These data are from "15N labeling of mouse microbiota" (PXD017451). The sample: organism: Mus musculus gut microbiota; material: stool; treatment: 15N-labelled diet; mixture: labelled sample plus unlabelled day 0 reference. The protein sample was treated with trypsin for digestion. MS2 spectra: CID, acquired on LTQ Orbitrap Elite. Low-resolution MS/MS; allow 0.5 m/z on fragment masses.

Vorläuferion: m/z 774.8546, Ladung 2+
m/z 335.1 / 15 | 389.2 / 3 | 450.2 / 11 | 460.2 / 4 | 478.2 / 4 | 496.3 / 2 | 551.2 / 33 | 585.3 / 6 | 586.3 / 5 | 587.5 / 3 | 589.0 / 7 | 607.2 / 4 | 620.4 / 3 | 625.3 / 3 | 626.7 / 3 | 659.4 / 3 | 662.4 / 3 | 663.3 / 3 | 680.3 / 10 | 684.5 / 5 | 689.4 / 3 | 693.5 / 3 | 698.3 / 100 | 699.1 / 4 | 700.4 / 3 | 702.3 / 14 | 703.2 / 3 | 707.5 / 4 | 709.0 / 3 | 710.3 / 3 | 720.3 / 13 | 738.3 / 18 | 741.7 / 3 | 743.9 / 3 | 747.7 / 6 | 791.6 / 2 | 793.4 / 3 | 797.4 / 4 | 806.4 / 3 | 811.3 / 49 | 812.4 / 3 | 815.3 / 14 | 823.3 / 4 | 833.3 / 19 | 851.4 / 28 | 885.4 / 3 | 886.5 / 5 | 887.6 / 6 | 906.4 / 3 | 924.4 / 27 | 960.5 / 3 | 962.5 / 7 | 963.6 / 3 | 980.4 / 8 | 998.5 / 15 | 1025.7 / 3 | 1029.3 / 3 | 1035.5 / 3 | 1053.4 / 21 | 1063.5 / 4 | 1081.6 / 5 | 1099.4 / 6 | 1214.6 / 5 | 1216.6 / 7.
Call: GSSTYELIFTDC[Carbamidomethyl]R 0.99
PTMs: carbamidomethylation on C12; Monoisotopic mass: 1547.6926 Da; Error: +1.3 ppm; Intensity explained: 73%; Cleavages seen: 8 of 12; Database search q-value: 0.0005; Precursor neutral mass: 1547.695 Da; Residues whose order the peaks leave open: G1-T4, C12-R13
Peak labels: 335.1 [y2] | 450.2 [y3] | 478.2 [b5-H2O] | 496.3 [b5] | 551.2 [y4] | 607.2 [b6-H2O] | 625.3 [b6] | 680.3 [y5-H2O] | 698.3 [y5] | 699.1 [y5+i] | 720.3 [b7-H2O] | 738.3 [b7] | 793.4 [y6-H2O] | 811.3 [y6] | 812.4 [y6+i] | 823.3 [a8] | 833.3 [b8-H2O] | 851.4 [b8] | 906.4 [y7-H2O] | 924.4 [y7] | 980.4 [b9-H2O] | 998.5 [b9] | 1035.5 [y8-H2O] | 1053.4 [y8] | 1081.6 [b10-H2O] | 1099.4 [b10] | 1214.6 [b11] | 1216.6 [y9]